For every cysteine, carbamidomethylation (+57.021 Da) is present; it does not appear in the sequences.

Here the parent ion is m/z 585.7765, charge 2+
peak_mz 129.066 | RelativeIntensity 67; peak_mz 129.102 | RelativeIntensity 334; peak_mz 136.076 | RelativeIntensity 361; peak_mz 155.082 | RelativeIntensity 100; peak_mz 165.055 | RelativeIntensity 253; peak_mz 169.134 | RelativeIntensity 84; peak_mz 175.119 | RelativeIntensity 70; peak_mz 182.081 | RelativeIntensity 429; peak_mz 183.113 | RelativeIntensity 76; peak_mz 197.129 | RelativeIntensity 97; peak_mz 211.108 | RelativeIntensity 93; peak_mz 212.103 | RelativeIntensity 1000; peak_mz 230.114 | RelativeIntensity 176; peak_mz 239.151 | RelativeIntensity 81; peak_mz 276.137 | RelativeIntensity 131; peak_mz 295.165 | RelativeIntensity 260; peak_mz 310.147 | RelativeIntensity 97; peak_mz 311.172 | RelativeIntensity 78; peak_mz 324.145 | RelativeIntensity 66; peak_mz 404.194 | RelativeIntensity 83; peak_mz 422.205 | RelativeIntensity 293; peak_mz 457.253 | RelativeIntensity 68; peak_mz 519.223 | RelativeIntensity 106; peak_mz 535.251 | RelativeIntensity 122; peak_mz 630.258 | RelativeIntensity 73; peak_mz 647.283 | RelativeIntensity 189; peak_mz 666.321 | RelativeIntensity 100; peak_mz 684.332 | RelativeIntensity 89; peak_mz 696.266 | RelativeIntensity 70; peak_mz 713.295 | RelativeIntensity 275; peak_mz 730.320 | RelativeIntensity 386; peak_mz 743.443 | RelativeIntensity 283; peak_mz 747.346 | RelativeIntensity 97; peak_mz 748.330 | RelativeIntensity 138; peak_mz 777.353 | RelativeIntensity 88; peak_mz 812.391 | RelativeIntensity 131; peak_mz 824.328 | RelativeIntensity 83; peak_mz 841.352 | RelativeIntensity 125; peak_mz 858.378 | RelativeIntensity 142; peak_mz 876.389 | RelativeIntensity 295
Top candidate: M(ox)KENQTQIY - almost certain
Chemical formula: C49H79N13O18S
Measured neutral mass: 1169.538 Da
Residues the ladder does not order: M1-K2, E3-N4
Peak assignments:
- 136.076: imm Y
- 182.081: y1
- 276.137: b2
- 295.165: y2
- 324.145: b5^2
- 519.223: b4
- 630.258: b5-NH3
- 647.283: b5
- 684.332: b6-CH4SO
- 730.320: b6-H2O
- 748.330: b6
- 812.391: b7-CH4SO
- 858.378: b7-H2O
- 876.389: b7

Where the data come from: The sample under study is from Caenorhabditis elegans. Recorded for this sample: strain: syp-4::ha(ie29); gfp::cosa-1(meIs8); genotype: HA-tagged SYP-4, GFP-tagged COSA-1; material: meiotic nuclei from germline; time: young adult (48 hours after L1); medium: peptone-enriched nematode growth medium with E. coli OP50; treatment: bait: anti-HA antibody (SYP-4::HA); extract: anti-HA immunoprecipitation, in-gel digestion. Protease used: chymotrypsin.